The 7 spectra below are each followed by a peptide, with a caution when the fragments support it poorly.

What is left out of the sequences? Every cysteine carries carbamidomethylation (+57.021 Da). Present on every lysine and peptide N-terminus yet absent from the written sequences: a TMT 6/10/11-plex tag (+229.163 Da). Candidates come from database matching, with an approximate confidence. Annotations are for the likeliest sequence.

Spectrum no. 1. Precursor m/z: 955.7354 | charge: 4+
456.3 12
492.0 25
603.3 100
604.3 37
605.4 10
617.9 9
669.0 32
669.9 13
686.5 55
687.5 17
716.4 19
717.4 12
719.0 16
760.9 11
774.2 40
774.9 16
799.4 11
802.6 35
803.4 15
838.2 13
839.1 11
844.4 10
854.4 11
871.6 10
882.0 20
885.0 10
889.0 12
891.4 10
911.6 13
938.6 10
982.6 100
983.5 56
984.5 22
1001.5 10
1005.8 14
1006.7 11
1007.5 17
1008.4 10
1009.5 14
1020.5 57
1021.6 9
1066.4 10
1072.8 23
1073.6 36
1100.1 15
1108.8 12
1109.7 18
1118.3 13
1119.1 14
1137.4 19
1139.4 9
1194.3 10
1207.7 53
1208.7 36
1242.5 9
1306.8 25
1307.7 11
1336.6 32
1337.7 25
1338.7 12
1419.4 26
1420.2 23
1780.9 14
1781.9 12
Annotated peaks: b8++ = 456.3, b9++ = 492.0, y5 = 603.3, y5 isotope = 604.3, y11++ = 669.0, b5 = 686.5, b5 isotope = 687.5, y6 = 716.4, b14++ = 760.9, y13++ = 774.2, y14++ = 802.6, y15++ = 838.2, y7 = 844.4, b7 = 854.4, b8 = 911.6, b9 = 982.6, b9 isotope = 983.5, y8 = 1007.5, y8 isotope = 1008.4, b20++ = 1073.6, y20++ or b21-H2O++ = 1100.1, b22++ = 1137.4, y22++ = 1194.3, b11 = 1207.7, b11 isotope = 1208.7, y11 = 1336.6, y11 isotope = 1337.7
Assignment: GSIAQPAGAPQPQ[Deamidated]STCPPAVAGPLPTMYQIPEMAR 40% / GSIAQPAGAPQPQSTCPPAVAGPLPTMYQIPEMAR selected as M+1 30% / GSIAQPAGAPQ[Deamidated]PQSTCPPAVAGPLPTMYQIPEMAR 15%
Species: Homo sapiens | Observed mass: 3818.912 Da

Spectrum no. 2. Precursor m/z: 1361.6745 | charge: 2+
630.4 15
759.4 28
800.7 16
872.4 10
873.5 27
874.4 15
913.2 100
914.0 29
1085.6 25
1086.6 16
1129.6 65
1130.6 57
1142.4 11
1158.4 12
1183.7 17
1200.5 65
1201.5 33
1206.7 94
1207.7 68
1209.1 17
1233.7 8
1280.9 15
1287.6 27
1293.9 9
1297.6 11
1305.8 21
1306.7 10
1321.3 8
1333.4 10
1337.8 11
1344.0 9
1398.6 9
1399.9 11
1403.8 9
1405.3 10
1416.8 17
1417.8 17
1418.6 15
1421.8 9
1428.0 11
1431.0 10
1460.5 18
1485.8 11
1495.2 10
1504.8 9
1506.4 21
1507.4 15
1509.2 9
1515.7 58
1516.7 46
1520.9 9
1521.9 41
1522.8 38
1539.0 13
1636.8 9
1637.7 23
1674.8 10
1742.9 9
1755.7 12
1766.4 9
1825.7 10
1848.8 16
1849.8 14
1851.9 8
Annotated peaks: b4 = 630.4, b5 = 759.4, b6 = 873.5, b6 isotope = 874.4, b8 = 1085.6, b8 isotope = 1086.6, b9 = 1200.5, b9 isotope = 1201.5, y10 = 1206.7, y10 isotope = 1207.7, b10 = 1287.6, y11 = 1305.8, y11 isotope = 1306.7, b11-H2O = 1398.6, y12-H2O = 1416.8, y12-H2O isotope = 1417.8, y13-NH3 = 1504.8, b12 = 1515.7, b12 isotope = 1516.7, y13 = 1521.9, y13 isotope = 1522.8, y14 = 1636.8
Assignment: LSAEENPDDSEVPSSSGINSTK selected as M+1 65% / LSAEENPDDSEVPSSSGIN[Deamidated]STK 15%
Observed mass: 2721.334 Da (M+1 peak)

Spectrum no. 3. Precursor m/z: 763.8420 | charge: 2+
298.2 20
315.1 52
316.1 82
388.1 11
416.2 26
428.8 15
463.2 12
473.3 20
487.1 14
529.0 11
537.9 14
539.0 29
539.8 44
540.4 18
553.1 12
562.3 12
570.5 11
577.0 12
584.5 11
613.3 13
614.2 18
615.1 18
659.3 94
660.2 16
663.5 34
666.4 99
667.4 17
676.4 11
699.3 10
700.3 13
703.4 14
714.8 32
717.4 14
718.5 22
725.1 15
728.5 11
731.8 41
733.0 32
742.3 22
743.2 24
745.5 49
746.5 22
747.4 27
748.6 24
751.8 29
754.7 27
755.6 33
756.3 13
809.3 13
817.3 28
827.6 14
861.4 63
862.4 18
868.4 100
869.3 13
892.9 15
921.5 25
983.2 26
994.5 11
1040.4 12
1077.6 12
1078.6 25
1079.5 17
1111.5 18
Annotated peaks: b2 = 416.2, b5 = 659.3, b5 isotope = 660.2, y5 = 666.4, y5 isotope = 667.4, precursor-H2O++ = 754.7, b7 = 861.4, b7 isotope = 862.4, y7 = 868.4, y7 isotope = 869.3, y9 = 1040.4, y10 = 1111.5
Assignment: GEAGN[Deamidated]SDSMCLR 99%
Mass error: -0.6 ppm | Intensity explained: 31% | Species: Homo sapiens | Observed mass: 1525.669 Da

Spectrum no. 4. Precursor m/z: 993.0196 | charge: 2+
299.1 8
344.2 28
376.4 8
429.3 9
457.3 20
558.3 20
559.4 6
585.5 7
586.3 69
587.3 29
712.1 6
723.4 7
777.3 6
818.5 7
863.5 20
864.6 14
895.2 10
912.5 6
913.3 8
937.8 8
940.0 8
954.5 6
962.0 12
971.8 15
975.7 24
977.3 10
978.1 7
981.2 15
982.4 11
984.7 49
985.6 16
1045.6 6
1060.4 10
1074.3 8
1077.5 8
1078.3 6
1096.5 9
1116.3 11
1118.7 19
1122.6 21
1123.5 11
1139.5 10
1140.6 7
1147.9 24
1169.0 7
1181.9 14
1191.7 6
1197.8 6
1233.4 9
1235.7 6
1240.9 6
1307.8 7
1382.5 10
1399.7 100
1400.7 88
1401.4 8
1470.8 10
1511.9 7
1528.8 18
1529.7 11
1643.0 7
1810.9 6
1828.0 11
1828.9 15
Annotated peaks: b1 = 344.2, a2 = 429.3, b2 = 457.3, a3 = 558.3, b3 = 586.3, b3 isotope = 587.3, a5 = 818.5, y7 = 863.5, y7 isotope = 864.6, b7 = 1122.6, b7 isotope = 1123.5, y9 = 1139.5, y9 isotope = 1140.6, b8-H2O = 1191.7, y11 = 1399.7, y11 isotope = 1400.7, y12 = 1528.8, y12 isotope = 1529.7, b13 = 1810.9
Assignment: NLEPYFESFINNLR 80%
Observed mass: 1984.025 Da

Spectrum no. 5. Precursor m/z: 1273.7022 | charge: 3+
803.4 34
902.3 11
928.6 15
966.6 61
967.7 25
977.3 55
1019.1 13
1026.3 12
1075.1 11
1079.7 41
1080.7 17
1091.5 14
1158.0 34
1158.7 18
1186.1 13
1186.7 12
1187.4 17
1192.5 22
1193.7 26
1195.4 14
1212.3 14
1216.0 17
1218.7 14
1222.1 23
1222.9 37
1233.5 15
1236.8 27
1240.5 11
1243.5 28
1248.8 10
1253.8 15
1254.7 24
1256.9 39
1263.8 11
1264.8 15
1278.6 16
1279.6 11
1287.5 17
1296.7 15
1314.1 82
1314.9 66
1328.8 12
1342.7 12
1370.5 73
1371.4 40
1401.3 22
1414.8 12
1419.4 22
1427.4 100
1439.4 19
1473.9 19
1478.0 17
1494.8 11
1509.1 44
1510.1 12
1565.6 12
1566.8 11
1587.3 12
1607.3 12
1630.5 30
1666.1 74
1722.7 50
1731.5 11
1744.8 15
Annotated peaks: y5 = 803.4, y6 = 966.6, y6 isotope = 967.7, b12++ = 977.3, b13-H2O++ = 1019.1, y7 = 1079.7, y7 isotope = 1080.7, b15++ = 1158.0, b16++ = 1186.7, y8 = 1192.5, b17++ = 1222.1, y9 = 1263.8, b18++ = 1278.6, b7 = 1287.5, b19++ = 1314.1, b20++ = 1370.5, b21++ = 1427.4, b22++ = 1509.1, b24++ = 1630.5, b25++ = 1666.1, b26++ = 1722.7
Assignment: N[Deamidated]KDQEVNFQEYVTFLGALALIYNEALK 45% / NKDQEVN[Deamidated]FQEYVTFLGALALIYNEALK 35% / NKDQ[Deamidated]EVNFQEYVTFLGALALIYNEALK 10% / NKDQEVNFQ[Deamidated]EYVTFLGALALIYNEALK 5%
Species: Homo sapiens | Observed mass: 3818.085 Da

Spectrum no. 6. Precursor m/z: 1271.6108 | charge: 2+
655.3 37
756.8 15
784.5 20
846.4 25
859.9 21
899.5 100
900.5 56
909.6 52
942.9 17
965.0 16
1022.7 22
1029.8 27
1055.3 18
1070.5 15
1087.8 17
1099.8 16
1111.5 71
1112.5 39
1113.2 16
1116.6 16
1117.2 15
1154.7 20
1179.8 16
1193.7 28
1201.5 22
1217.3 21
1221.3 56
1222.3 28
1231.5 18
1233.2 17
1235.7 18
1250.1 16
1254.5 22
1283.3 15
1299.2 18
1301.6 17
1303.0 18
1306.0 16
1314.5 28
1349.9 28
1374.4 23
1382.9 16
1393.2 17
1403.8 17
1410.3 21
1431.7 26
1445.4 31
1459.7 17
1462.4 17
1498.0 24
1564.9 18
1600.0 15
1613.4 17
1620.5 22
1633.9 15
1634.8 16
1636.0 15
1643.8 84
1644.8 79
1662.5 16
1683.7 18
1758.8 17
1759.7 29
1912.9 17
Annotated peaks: b4 = 655.3, b5 = 784.5, b6 = 899.5, b6 isotope = 900.5, y8 = 909.6, y10 = 1111.5, y10 isotope = 1112.5, b8 = 1116.6, b11 = 1431.7, b13 = 1633.9, b13 isotope = 1634.8, y15 = 1643.8, y15 isotope = 1644.8, y16 = 1758.8
Assignment: AILQEN[Deamidated]GCLSDSDMFSQAGLR 80%
Observed mass: 2541.207 Da

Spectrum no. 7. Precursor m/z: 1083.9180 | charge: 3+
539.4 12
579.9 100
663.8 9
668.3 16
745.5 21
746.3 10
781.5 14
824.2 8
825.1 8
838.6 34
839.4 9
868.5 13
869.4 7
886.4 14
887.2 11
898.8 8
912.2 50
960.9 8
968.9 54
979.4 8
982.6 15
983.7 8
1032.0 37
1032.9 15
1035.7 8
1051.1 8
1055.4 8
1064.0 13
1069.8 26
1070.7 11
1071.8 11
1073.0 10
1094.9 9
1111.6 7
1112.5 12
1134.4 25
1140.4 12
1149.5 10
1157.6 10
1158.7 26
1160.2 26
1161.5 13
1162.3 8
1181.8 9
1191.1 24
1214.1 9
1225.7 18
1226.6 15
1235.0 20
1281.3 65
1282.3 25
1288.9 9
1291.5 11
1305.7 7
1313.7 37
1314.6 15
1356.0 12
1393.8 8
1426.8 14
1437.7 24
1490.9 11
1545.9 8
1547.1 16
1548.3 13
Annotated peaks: y2 = 539.4, b6++ = 579.9, y3 = 668.3, b9++ = 745.5, y4 = 781.5, b10++ = 838.6, y5 = 868.5, y5 isotope = 869.4, b11++ = 912.2, b12++ = 968.9, y6 = 982.6, y6 isotope = 983.7, b14++ = 1069.8, y7 = 1111.6, b15++ = 1134.4, b6 = 1158.7, b16++ = 1191.1, b17-H2O++ = 1225.7, b17++ = 1235.0, b18++ = 1291.5, y9 = 1313.7, y9 isotope = 1314.6, b19++ = 1356.0, y10 = 1426.8, b20++ = 1437.7
Assignment: TLLKEDPAYWFLSDENSLEYK selected as M+1 99%
Intensity explained: 54% | Species: Homo sapiens | Observed mass: 3248.732 Da (M+1 peak)

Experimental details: Species: Homo sapiens. For digestion, trypsin was used. The spectra come from Orbitrap Fusion, and fragmentation was by CID. Fragment tolerance: 0.5 m/z.